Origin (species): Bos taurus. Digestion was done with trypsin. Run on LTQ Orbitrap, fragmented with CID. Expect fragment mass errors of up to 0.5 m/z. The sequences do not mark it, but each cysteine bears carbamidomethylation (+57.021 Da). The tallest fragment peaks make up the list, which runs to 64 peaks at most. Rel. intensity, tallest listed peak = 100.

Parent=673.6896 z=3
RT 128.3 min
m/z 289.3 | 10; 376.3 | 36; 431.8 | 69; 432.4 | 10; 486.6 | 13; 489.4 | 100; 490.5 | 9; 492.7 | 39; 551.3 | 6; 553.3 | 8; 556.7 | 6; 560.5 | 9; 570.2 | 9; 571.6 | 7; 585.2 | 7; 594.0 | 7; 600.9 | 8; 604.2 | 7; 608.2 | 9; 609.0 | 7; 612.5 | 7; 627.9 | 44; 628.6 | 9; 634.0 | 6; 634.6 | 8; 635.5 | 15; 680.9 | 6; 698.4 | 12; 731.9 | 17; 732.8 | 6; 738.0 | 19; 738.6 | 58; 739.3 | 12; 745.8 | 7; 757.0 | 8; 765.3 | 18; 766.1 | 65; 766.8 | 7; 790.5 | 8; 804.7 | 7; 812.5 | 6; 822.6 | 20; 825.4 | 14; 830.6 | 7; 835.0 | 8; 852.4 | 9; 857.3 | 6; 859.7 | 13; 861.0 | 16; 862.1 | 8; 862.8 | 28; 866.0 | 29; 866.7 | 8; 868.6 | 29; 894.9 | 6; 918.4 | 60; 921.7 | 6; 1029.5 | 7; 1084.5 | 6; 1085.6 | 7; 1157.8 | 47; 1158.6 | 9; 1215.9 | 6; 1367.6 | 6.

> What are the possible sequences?
LAVSWLKDDEPLYISNR
Reliability: confident

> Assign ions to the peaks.
289.3	y2+
376.3	y3+
431.8	y7++
489.4	y4+
490.5	y4+ iso1
612.5	y15+++
627.9	b11++
635.5	y5-NH3+
731.9	y12++
757.0	b13-H2O++
765.3	y6+
766.1	b13++
822.6	b14++
825.4	y13++
857.3	b15-H2O++
859.7	y14-H2O++
866.0	b15++
868.6	y14++
918.4	y15++
1157.8	b10+
1158.6	b10+ iso1

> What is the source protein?
Neurofascin (NFASC, A0A3Q1MFX0), residues 648 to 664.

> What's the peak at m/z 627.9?
The signal at m/z 627.9 corresponds to b11++, namely the first 11 residues (LAVSWLKDDEP), charge 2+.

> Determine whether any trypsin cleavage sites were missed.
The number of missed sites is 1: after K7.